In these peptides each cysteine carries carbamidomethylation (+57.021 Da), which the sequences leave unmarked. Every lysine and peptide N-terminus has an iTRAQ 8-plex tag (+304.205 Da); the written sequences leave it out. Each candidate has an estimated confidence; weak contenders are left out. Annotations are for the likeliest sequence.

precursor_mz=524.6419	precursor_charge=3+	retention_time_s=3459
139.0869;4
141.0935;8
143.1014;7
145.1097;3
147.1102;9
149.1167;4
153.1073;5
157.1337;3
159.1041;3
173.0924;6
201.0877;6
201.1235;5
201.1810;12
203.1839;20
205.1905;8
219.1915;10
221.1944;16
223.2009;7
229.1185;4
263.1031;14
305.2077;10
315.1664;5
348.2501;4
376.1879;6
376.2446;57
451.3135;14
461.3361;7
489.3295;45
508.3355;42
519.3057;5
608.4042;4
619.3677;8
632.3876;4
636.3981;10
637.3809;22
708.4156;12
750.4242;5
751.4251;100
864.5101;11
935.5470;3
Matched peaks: {"451.3135": "y1 +K", "508.3355": "y2 +G", "637.3809": "y3 +E", "708.4156": "y4 +A", "376.2446": "b1 +A", "489.3295": "b2 +L", "636.3981": "b3 +F", "751.4251": "b4 +D", "864.5101": "b5 +L", "935.5470": "b6 +A", "619.3677": "y3-H2O", "348.2501": "a1", "461.3361": "a2", "608.4042": "a3", "173.0924": "internal-AE-CO", "201.0877": "internal-AE", "201.1235": "internal-DL-CO", "229.1185": "internal-DL", "263.1031": "internal-FD"}
Ranking:
- ALFDLAEGK (prob. 0.99)
Formula: C58[13C]14H118N16[15N]2O20; Theoretical neutral mass: 1570.9180 Da; Precursor mass error: -9.0 ppm; Matched intensity: 71%; Measured neutral mass: 1570.904 Da; Cleavage: one end was not made by the enzyme

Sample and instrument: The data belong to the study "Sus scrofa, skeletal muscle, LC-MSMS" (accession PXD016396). The material is from Sus scrofa domesticus. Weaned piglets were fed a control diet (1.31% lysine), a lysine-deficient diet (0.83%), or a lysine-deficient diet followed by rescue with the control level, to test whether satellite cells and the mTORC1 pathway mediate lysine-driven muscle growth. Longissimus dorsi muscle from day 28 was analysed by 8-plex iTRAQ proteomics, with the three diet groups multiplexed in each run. Recorded for this sample: run type: fraction series; strain: Duroc x Landrace x Large White crossbred; material: longissimus dorsi skeletal muscle; multiplexed diets: control (1.31% lysine), lysine deficiency (0.83% lysine), lysine rescue, pooled reference; fraction: 14. The protease used was trypsin. For these measurements the instrument was Orbitrap Fusion and fragmentation was done by HCD.